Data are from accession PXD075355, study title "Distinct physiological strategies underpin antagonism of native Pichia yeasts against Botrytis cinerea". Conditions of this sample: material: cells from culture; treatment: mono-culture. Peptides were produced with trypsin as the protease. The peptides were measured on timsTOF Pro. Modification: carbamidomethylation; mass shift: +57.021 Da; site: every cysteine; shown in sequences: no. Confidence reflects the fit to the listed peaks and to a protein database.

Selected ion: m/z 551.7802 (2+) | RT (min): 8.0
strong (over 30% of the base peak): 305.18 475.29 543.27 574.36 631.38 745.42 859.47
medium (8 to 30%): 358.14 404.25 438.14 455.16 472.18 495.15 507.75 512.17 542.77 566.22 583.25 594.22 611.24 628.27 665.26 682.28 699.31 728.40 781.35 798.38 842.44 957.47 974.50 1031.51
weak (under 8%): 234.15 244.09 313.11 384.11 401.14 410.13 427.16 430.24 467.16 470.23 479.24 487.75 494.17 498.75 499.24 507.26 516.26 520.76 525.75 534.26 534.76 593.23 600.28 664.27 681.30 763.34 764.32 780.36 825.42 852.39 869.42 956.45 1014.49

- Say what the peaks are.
  y7 631.38, y5 475.29, y8 745.42, y3 305.18, precursor-NH3++ 543.27, y6 574.36, y9 859.47, b7-NH3 611.24, y4 404.25, b6-NH3 512.17, b8-NH3 682.28, b5-NH3 455.16, precursor-H2O++ 542.77, b9-NH3 781.35, b9 798.38, b5 472.18, y10 974.50, b7 628.27, b8 699.31, y8-NH3 728.40, y11 1031.51, y11-NH3++ 507.75, y10-NH3 957.47, y9-NH3 842.44, b4 358.14, a7 600.28, y11++ 516.26, y10++ 487.75, y11-NH3 1014.49, b10 869.42, GDNN internal 401.14, y2 234.15, b10-NH3 852.39, y10-NH3++ 479.24, y11-H2O++ 507.26, b8-H2O 681.30, b11 956.45, y9++ 430.24, b9-H2O 780.36, b3 244.09

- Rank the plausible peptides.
  1) AGDNNGVAVASK - 0.99

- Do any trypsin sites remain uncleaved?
  Zero.

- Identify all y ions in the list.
  y2, y3, y4, y5, y6, y7, y8, y9, y10 and y11.

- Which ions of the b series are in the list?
  b3, b4, b5, b7, b8, b9, b10 and b11.

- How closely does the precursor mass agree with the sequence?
  The theoretical value, m/z 551.7780, yields a relative error of +4.0 ppm.